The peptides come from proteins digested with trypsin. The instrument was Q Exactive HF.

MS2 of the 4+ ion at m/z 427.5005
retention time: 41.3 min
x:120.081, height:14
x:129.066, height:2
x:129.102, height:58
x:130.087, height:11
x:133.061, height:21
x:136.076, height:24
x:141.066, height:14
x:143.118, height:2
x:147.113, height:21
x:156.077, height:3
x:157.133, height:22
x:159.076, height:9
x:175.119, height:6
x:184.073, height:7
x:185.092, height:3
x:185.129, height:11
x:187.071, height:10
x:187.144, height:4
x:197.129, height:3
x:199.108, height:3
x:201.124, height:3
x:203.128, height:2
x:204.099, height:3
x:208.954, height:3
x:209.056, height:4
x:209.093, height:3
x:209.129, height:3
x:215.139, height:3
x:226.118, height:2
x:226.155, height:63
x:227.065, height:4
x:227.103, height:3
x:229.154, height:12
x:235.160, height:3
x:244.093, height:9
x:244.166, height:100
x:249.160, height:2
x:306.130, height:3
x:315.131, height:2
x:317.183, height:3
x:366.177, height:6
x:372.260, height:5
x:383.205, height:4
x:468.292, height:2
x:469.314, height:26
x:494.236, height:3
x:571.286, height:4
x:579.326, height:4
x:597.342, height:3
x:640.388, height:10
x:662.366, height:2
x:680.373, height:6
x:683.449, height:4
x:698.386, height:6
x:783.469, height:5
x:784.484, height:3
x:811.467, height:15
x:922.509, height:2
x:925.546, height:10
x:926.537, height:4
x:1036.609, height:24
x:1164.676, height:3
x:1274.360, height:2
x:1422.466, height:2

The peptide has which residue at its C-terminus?
Lysine, K.

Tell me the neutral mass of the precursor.
The value is 1705.973 Da, the product of (m/z − 1.00728) and 4.

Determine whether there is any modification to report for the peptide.
None to report.

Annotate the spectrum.
129.102 y1-H2O | 130.087 y1-NH3 | 147.113 y1 | 157.133 a2 | 185.129 b2 | 226.155 y2-H2O | 235.160 y4++ | 244.166 y2 | 315.131 internal ADQ | 372.260 y3 | 383.205 internal PER | 469.314 y4 | 640.388 y11++ | 683.449 y6 | 698.386 internal PERLTT

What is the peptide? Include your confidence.
LADQPERLTTLPKPK
Confidence: 99%

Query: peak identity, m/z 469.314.
m/z 469.314 is assigned as y4, that is, the last 4 residues (PKPK), charge 1+.

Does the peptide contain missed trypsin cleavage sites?
1, after R7.

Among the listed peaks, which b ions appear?
b2.